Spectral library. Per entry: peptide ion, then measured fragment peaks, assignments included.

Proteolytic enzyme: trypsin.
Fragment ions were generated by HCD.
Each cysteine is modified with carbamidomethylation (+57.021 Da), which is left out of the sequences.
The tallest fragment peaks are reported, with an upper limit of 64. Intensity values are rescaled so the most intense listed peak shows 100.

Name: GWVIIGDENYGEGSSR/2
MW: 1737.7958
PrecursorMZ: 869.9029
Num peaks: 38
143.713 4
143.741 4
147.112 6
152.283 3
175.119 8 y1
177.797 4
181.061 5
185.165 7 internal-VI-CO
199.180 6 internal-II-CO
201.123 11
209.764 5
213.160 5 internal-VI
216.113 7 a2
226.119 13
227.175 7 internal-II
229.118 8
236.460 5
244.108 72 b2
252.110 6
343.176 67 b3
406.205 8 y4
454.344 8
456.261 14 b4
592.267 8 y6
626.287 7
827.395 8
853.431 9
954.457 9
998.421 23 y9
999.445 13
1096.499 10
1113.439 23 y10
1170.473 100 y11
1171.459 48
1209.577 11
1283.555 59 y12
1396.621 27 y13
1397.643 10
Est. probability: 0.99